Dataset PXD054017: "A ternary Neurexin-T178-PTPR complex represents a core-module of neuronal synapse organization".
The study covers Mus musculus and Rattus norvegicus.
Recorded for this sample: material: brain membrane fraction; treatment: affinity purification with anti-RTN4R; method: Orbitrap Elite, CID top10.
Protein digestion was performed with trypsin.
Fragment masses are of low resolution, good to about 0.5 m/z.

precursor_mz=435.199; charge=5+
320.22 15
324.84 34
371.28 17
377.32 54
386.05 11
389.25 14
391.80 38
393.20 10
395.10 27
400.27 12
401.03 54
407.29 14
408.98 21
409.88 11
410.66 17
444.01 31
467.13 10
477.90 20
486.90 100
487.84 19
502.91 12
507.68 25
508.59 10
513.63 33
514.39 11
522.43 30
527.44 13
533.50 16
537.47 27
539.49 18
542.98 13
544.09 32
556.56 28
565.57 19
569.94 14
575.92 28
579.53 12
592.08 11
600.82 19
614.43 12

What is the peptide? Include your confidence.
RYQGEHKDDAPTC[Carbamidomethyl]GIC[Carbamidomethyl]HK
How sure: secure

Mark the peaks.
ion	m/z
y3 +C[Carbamidomethyl]HK	444.01
y5 +GI	614.43
y8++ +PTC[Carbamidomethyl]	486.90
y9++ +A	522.43
b2 +RY	320.22
b10++	600.82
b10+++	401.03